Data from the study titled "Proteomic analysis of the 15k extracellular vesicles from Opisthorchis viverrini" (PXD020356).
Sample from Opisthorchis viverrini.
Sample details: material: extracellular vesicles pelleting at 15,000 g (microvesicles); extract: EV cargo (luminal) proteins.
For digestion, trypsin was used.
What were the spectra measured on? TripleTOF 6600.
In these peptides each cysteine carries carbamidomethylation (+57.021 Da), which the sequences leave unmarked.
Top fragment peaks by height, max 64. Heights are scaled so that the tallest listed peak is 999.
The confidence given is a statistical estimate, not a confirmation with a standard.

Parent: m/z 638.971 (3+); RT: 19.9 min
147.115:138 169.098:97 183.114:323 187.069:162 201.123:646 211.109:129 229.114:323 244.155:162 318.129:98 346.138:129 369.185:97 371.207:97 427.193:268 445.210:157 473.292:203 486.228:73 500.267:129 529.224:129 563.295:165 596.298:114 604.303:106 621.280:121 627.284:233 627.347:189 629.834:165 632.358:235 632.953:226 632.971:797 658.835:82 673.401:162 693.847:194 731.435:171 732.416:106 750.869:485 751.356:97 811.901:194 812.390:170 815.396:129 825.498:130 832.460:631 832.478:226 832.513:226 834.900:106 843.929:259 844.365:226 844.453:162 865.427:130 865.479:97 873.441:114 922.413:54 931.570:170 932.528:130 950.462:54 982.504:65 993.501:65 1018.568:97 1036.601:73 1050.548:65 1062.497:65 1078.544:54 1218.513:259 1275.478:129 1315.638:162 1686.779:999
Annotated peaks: y1 at 147.12, a2 at 201.12, b2-H2O at 211.11, b2 at 229.11, b5 at 529.22, p-H2O+++ at 632.97, y12++ at 693.85, y6 at 732.42, y13++ at 750.87, y14++ at 815.40, y15-H2O++ at 834.90, y8 at 950.46, y11 at 1315.64, y15 at 1686.78
Best hit: EVGENAEHVM[Oxidation]AHLTSFK, probability 99%
Formula: C82H127N23O28S
Intensity explained: 36%
Cleavages seen: 8 of 16
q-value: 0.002
Residues whose order the peaks leave open: E1-V2, E7-V9, M10-A11, H12-F16